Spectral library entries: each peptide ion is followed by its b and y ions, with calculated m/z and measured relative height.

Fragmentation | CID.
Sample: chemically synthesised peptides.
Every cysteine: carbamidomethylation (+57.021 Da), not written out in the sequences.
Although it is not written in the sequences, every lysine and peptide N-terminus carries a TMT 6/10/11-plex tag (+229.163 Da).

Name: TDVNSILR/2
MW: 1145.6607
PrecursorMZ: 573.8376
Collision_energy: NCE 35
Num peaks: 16
175.119 33 y1
288.203 8 y2
301.685 8 y5^2+
331.218 12 b1
401.287 12 y3
408.732 2 y7^2+
446.245 94 b2
488.319 18 y4
545.313 71 b3
602.362 10 y5
659.356 16 b4
701.430 100 y6
746.388 39 b5
816.457 16 y7
859.472 41 b6
972.556 61 b7

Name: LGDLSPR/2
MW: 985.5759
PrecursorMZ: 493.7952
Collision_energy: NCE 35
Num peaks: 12
175.119 3 y1
272.172 4 y2
343.254 4 b1
359.204 1 y3
400.276 1 b2
472.288 100 y4
515.303 94 b3
587.315 1 y5
628.387 4 b4
644.336 5 y6
715.419 16 b5
812.472 2 b6

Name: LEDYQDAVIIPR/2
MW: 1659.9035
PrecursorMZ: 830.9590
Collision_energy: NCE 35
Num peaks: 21
272.172 6 y2
343.254 9 b1
385.256 5 y3
472.297 15 b2
498.340 6 y4
587.324 85 b3
597.408 3 y5
668.445 100 y6
750.387 9 b4
783.472 7 y7
878.446 6 b5
911.531 5 y8
993.473 78 b6
1064.510 12 b7
1074.594 63 y9
1163.578 17 b8
1189.621 14 y10
1276.662 15 b9
1318.664 13 y11
1389.746 12 b10
1486.799 5 b11

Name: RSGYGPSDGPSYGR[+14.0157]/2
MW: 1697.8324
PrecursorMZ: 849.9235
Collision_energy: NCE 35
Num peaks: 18
386.271 1 b1
525.264 4 b8^2+
593.304 1 y5
602.301 1 b10^2+
645.817 1 b11^2+
650.326 92 y6
693.388 1 b4
750.410 4 b5
755.860 3 b13^2+
765.353 3 y7
934.494 1 b7
949.437 1 y9
1006.459 2 y10
1049.521 100 b8
1106.543 1 b9
1226.544 1 y12
1313.576 3 y13
1510.712 2 b13

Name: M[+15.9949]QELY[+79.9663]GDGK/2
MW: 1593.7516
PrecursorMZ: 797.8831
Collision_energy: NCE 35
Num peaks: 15
376.276 5 y1
377.206 6 b1
433.297 100 y2
505.264 5 b2
548.324 1 y3
605.346 9 y4
634.307 10 b3
747.391 8 b4
848.375 5 y5
961.459 14 y6
990.421 5 b5
1047.442 3 b6
1090.502 1 y7
1162.469 67 b7
1219.490 3 b8

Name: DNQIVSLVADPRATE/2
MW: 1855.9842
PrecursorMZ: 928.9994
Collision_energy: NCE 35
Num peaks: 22
345.197 1 b1
459.240 2 b2
573.299 100 y5
587.299 3 b3
688.326 1 y6
699.883 1 y13^2+
700.383 4 b4
756.904 2 y14^2+
759.363 2 y7
769.430 5 b12^2+
799.451 8 b5
855.473 17 b14^2+
858.432 3 y8
886.483 4 b6
971.516 1 y9
999.567 5 b7
1058.548 2 y10
1098.636 8 b8
1157.616 2 y11
1169.673 3 b9
1270.700 1 y12
1284.700 100 b10

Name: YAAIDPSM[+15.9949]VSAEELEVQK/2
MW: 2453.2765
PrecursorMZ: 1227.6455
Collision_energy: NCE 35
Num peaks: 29
376.276 3 y1
393.234 5 b1
464.271 9 b2
504.334 4 y2
535.308 13 b3
603.403 7 y3
648.392 11 b4
732.445 3 y4
763.419 100 b5
845.529 5 y5
846.440 1 y13^2+
947.504 1 b7
974.572 5 y6
1094.539 2 b8
1103.615 3 y7
1174.652 5 y8
1193.607 3 b9
1261.684 10 y9
1360.752 4 y10
1480.719 1 b12
1594.820 2 y12
1609.762 3 b13
1691.872 68 y13
1722.846 2 b14
1806.899 12 y14
1851.888 4 b15
1919.983 2 y15
1950.957 2 b16
1991.020 3 y16

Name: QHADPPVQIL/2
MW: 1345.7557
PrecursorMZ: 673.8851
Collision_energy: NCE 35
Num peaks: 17
358.229 2 b1
373.245 2 y3
389.706 1 b5^2+
438.232 1 b6^2+
487.766 6 b7^2+
495.288 3 b2
551.796 100 b8^2+
566.325 5 b3
569.366 1 y5
608.338 87 b9^2+
666.419 38 y6
681.352 60 b4
778.405 2 b5
781.445 2 y7
852.483 1 y8
974.526 12 b7
1102.584 2 b8

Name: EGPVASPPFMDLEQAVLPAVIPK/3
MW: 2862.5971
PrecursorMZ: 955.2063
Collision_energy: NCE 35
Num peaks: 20
359.213 1 b1
376.276 4 y1
427.289 6 y6^2+
473.328 31 y2
483.831 3 y7^2+
586.413 15 y3
612.355 3 b4
683.393 7 b5
685.481 6 y4
756.518 1 y5
770.425 13 b6
853.571 100 y6
966.655 12 y7
1047.597 3 y17^2+
1065.723 4 y8
1091.113 1 y18^2+
1242.639 3 b10
1470.750 1 b12
1599.793 3 b13
1897.957 4 b16

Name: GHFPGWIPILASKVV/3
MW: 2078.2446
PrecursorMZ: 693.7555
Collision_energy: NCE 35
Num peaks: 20
363.200 4 b5^2+
456.240 65 b6^2+
512.782 100 b7^2+
528.355 42 y8^2+
561.308 12 b8^2+
571.319 15 b3
574.413 15 y3
584.897 8 y9^2+
617.850 50 b9^2+
661.445 38 y4
674.392 77 b10^2+
709.911 77 b11^2+
732.482 38 y5
753.427 35 b12^2+
754.974 12 y12^2+
845.566 19 y6
911.473 8 b6
932.056 8 b13^2+
1024.557 85 b7
1055.703 65 y8

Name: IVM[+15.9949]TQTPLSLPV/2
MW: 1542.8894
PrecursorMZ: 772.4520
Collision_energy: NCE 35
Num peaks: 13
328.223 5 y3
343.254 5 b1
415.255 2 y4
442.323 2 b2
589.358 2 b3
625.392 14 y6
690.406 2 b4
726.440 5 y7
818.464 10 b5
919.512 37 b6
1129.649 5 b8
1216.681 7 b9
1329.765 100 b10

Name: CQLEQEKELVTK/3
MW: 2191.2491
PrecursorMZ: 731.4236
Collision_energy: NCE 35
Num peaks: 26
288.700 1 y3^2+
376.276 16 y1
390.201 8 b1
477.323 28 y2
518.259 7 b2
576.392 19 y3
588.392 47 y6^2+
631.344 9 b3
652.913 8 y7^2+
687.876 24 b7^2+
689.476 20 y4
716.942 28 y8^2+
752.398 32 b8^2+
760.386 18 b4
781.464 12 y9^2+
808.940 47 b9^2+
818.518 11 y5
838.006 15 y10^2+
858.474 42 b10^2+
888.445 6 b5
902.035 12 y11^2+
908.998 12 b11^2+
1017.487 100 b6
1175.776 5 y6
1304.819 17 y7
1561.920 1 y9

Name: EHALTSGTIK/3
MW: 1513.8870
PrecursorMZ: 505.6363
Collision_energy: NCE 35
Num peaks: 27
188.642 2 y1^2+
245.184 2 y2^2+
248.639 17 b2^2+
284.158 9 b3^2+
295.707 2 y3^2+
324.218 3 y4^2+
340.700 20 b4^2+
359.213 26 b1
367.734 3 y5^2+
376.276 100 y1
391.224 32 b5^2+
418.258 24 y6^2+
434.740 17 b6^2+
463.251 18 b7^2+
474.800 4 y7^2+
489.360 43 y2
496.272 39 b2
513.775 41 b8^2+
567.309 11 b3
570.317 18 b9^2+
578.848 2 y9^2+
590.407 23 y3
647.429 15 y4
680.393 22 b4
734.461 14 y5
781.441 5 b5
835.509 7 y6

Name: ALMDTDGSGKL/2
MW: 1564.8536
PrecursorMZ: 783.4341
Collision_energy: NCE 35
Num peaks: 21
301.207 15 b1
414.291 17 b2
489.360 6 y2
511.272 1 y8^2+
545.332 13 b3
546.381 7 y3
576.792 2 y9^2+
633.413 7 y4
660.359 85 b4
690.435 100 y5
717.887 59 b10^2+
761.406 37 b5
805.462 8 y6
876.433 93 b6
906.509 64 y7
933.455 3 b7
1020.487 5 b8
1021.536 18 y8
1077.508 5 b9
1152.577 18 y9
1265.661 13 y10